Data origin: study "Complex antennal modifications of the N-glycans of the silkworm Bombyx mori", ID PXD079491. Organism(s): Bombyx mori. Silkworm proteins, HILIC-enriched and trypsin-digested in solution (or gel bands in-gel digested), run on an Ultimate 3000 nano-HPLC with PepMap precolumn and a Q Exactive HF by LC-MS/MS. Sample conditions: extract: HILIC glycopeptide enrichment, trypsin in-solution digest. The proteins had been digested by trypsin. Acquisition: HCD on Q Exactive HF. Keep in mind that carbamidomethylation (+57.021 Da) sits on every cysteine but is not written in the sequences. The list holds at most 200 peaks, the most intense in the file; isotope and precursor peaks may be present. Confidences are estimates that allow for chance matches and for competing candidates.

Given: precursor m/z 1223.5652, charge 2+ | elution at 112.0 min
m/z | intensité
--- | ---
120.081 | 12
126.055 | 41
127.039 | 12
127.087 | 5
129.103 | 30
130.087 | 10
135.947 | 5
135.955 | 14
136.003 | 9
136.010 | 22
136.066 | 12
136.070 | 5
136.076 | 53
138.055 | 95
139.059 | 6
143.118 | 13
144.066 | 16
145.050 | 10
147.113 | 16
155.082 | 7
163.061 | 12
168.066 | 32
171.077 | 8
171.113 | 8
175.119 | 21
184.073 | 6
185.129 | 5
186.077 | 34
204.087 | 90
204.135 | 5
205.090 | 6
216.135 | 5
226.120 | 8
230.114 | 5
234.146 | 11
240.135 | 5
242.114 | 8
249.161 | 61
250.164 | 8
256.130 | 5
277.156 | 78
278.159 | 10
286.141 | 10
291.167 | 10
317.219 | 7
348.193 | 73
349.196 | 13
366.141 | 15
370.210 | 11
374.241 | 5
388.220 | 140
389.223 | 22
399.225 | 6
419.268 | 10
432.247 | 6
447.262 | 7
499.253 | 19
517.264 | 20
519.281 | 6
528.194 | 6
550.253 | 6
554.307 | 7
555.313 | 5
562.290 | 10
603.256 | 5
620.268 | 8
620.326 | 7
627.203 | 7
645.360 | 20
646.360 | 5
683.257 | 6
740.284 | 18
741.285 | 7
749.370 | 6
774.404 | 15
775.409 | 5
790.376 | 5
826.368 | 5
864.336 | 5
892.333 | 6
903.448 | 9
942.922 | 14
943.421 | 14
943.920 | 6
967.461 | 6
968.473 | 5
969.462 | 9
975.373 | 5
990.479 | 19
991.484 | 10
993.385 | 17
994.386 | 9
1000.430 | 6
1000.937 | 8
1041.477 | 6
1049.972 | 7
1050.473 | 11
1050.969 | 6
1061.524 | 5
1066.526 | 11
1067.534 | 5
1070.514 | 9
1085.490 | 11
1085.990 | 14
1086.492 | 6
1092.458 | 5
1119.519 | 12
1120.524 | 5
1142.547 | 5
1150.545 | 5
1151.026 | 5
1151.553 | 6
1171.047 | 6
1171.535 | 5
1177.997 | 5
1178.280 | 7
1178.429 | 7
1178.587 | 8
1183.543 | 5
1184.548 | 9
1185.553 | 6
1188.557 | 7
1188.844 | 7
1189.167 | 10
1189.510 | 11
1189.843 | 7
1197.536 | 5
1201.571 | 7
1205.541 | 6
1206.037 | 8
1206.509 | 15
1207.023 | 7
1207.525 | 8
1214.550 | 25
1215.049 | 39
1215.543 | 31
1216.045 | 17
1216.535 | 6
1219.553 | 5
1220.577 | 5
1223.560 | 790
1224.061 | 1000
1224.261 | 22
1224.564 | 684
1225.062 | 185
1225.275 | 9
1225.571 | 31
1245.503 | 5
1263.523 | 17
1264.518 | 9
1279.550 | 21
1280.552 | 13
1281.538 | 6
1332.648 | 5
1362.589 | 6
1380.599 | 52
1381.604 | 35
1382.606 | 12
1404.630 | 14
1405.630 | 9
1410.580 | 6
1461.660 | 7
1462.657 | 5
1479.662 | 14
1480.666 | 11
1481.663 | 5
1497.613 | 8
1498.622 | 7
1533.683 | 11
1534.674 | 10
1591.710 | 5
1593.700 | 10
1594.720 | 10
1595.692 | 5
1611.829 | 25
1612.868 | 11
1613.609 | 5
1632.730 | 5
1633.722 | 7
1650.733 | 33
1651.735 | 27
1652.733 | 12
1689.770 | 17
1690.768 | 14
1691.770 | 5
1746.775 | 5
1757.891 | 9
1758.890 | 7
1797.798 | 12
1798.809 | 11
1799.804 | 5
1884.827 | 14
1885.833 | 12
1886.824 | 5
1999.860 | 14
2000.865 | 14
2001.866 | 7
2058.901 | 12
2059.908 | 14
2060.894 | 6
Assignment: YLAVDSFGNVTCESEEKEPGSK - almost certain, 99%
Molecular formula: C104H160N26O40S; Error: +6.2 ppm; Explained intensity: 78%; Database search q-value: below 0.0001; From protein: Fascin (A0A8R2M300); Protein positions: 82-103; Measured neutral mass: 2445.116 Da; Order taken from the database: Y1-L2
Fragment assignments: 120.081 = F immonium, 127.087 = PG-CO internal, 129.103 = y1-H2O, 130.087 = y1-NH3, 136.076 = Y immonium, 143.118 = AV-CO internal, 147.113 = y1, 155.082 = PG internal, 171.113 = AV internal, 185.129 = LA internal, 216.135 = y2-H2O, 234.146 = y2, 242.114 = PGS internal, 249.161 = a2, 250.164 = a2+i, 277.156 = b2, 278.159 = b2+i, 286.141 = AVD internal, 291.167 = y3, 348.193 = b3, 349.196 = b3+i, 370.210 = y4-H2O, 388.220 = y4, 389.223 = y4+i, 399.225 = LAVD internal, 419.268 = a4, 447.262 = b4, 499.253 = y5-H2O, 517.264 = y5, 562.290 = b5, 645.360 = y6, 646.360 = y6+i, 774.404 = y7, 775.409 = y7+i, 903.448 = y8, 942.922 = y17²⁺, 943.421 = y17²⁺+i, 943.920 = y17²⁺+2i, 967.461 = b9, 990.479 = y9, 991.484 = y9+i, 1000.430 = y18²⁺, 1000.937 = y18²⁺+i, 1049.972 = y19²⁺, 1050.473 = y19²⁺+i, 1050.969 = y19²⁺+2i, 1066.526 = b10, 1067.534 = b10+i, 1085.490 = y20²⁺, 1085.990 = y20²⁺+i, 1086.492 = y20²⁺+2i, 1119.519 = y10, 1120.524 = y10+i, 1150.545 = b11-NH3, 1151.553 = b11-NH3+i, 1214.550 = parent-H2O²⁺, 1215.049 = parent-H2O²⁺+i, 1215.543 = parent-H2O²⁺+2i, 1216.045 = parent-H2O²⁺+3i, 1223.560 = parent²⁺, 1224.061 = parent²⁺+i, 1224.564 = parent²⁺+2i, 1225.062 = parent²⁺+3i, 1279.550 = y11, 1280.552 = y11+i, 1362.589 = y12-H2O, 1380.599 = y12, 1381.604 = y12+i, 1382.606 = y12+2i, 1461.660 = y13-H2O, 1462.657 = y13-H2O+i, 1479.662 = y13, 1480.666 = y13+i, 1481.663 = y13+2i, 1593.700 = y14, 1632.730 = y15-H2O, 1633.722 = y15-H2O+i, 1650.733 = y15, 1651.735 = y15+i, 1652.733 = y15+2i, 1797.798 = y16, 1798.809 = y16+i, 1799.804 = y16+2i, 1884.827 = y17, 1885.833 = y17+i, 1886.824 = y17+2i, 1999.860 = y18, 2000.865 = y18+i, 2001.866 = y18+2i, 2058.901 = b18, 2059.908 = b18+i